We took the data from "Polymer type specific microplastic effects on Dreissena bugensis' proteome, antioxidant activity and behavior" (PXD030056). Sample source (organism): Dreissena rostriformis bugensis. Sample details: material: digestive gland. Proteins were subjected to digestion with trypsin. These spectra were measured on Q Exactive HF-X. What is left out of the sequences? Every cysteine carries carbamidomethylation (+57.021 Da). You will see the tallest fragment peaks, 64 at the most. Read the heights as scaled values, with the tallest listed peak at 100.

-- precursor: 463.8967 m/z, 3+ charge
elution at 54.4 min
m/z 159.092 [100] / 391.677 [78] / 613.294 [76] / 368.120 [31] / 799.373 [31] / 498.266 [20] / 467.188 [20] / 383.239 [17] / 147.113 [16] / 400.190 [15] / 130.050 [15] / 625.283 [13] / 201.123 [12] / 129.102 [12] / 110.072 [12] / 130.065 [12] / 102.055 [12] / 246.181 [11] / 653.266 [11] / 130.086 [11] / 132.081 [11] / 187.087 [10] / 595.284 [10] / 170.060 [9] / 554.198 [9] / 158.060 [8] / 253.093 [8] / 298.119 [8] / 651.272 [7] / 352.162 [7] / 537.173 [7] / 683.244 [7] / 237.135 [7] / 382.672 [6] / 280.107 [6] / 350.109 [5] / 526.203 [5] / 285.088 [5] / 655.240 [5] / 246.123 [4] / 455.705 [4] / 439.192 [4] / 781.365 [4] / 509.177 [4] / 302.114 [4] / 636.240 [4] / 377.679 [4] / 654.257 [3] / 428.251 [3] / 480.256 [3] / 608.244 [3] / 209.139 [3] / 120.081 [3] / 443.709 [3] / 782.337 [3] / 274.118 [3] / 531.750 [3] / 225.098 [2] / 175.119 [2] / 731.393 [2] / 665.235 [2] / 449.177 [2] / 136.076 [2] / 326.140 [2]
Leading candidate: DIVDDTSGHFKR, probability 0.60
Neutral mass: 1388.668 Da
Fragment ions: 110.072 = imm H, 120.081 = imm F, 175.119 = y1, 201.123 = a2, 531.750 = y9++, 731.393 = y6